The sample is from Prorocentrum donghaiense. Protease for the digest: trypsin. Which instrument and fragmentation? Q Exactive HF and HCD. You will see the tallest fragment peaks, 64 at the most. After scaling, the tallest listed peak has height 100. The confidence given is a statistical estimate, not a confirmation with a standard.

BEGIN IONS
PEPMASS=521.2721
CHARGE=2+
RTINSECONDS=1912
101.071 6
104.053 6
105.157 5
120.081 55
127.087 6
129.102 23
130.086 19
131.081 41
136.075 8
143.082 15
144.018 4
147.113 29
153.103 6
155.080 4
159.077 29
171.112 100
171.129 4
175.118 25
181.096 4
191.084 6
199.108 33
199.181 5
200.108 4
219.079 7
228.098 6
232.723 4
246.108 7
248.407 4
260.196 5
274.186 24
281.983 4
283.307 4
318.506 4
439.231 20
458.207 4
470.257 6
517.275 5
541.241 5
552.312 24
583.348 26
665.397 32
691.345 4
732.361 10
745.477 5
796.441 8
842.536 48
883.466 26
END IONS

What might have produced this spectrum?
#1 SASMLIYTR | 99%

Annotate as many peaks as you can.
y1 (175.118), y3 (439.231), y4 (552.312), y5 (665.397), y6 (796.441), y7 (883.466), b2 (159.077), b3 (246.108), b3-H2O (228.098), a2 (131.081), Imm-M (104.053), Imm-Y (136.075)